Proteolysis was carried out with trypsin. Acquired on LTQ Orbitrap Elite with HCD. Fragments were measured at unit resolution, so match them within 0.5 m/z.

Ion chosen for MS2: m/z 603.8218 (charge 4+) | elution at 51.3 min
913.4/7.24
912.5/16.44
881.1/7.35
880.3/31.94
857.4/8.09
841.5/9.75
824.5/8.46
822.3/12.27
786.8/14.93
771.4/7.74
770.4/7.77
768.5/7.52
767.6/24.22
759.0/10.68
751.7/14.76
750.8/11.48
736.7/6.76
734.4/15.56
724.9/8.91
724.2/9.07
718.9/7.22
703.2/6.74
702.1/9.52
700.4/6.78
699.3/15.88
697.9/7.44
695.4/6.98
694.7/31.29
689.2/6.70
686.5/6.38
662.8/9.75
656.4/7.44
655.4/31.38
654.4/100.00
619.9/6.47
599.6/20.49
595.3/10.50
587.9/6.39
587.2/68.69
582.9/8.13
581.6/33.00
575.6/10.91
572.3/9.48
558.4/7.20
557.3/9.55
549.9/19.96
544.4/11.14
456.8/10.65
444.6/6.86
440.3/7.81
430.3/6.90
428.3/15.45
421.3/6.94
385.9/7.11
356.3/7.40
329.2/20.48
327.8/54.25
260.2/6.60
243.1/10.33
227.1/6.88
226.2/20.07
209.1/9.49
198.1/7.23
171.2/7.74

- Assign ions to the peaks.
  226.2 is b2-NH3, 243.1 is b2, 327.8 is y6^2, 329.2 is y3, 356.3 is b3, 421.3 is b8^2, 428.3 is y4, 440.3 is y8^2, 456.8 is b9^2, 544.4 is b16^3, 557.3 is y5, 572.3 is a5 or y17^3, 587.2 is b17^3, 654.4 is y6, 655.4 is y6 isotope, 694.7 is y13^2, 699.3 is b6, 700.4 is b6 isotope, 724.2 is y21^3, 750.8 is y14^2, 767.6 is b15^2, 770.4 is b7, 786.8 is y15^2, 822.3 is y16^2, 824.5 is b8-NH3, 841.5 is b8, 857.4 is y17^2, 880.3 is b17^2, 912.5 is b9, 913.4 is b9 isotope

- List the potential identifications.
  NKLEDVAAALGHKGEPQPEVPGR
Confidence in the match: 99%